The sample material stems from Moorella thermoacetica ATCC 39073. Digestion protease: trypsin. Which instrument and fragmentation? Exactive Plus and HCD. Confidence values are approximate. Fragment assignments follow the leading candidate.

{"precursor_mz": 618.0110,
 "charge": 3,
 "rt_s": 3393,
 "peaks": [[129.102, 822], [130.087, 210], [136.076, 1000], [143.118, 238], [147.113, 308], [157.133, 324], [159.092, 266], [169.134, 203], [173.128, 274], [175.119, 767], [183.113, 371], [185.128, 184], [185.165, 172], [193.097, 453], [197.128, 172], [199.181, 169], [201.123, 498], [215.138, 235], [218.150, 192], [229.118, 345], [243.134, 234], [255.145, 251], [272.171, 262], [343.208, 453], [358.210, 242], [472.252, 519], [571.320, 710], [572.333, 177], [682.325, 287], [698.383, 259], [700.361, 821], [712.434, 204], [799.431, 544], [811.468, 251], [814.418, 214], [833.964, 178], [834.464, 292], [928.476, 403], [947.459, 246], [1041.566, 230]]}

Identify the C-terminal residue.
Arginine (R)

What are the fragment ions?
175.12 = y(1), 201.12 = a(2), 215.14 = internal-LE-CO, 229.12 = b(2), 243.13 = internal-LE, 255.15 = y(2)-NH3, 272.17 = y(2), 343.21 = y(3), 472.25 = y(4), 571.32 = y(5), 698.38 = b(6), 700.36 = y(6), 799.43 = y(7), 811.47 = b(7), 928.48 = y(8), 1041.57 = y(9)

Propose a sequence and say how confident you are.
LDKNQVLLEVEVEAPR 99%

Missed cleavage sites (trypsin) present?
n = 1; after K3.

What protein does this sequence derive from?
Trigger factor (tig, Q2RL32), residues 8 to 23; number of other genes with the same peptide: 1.

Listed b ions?
b2, b6 and b7.

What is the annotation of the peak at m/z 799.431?
The peak at m/z 799.431 is y(7): the last 7 residues (VEVEAPR), charge 1+.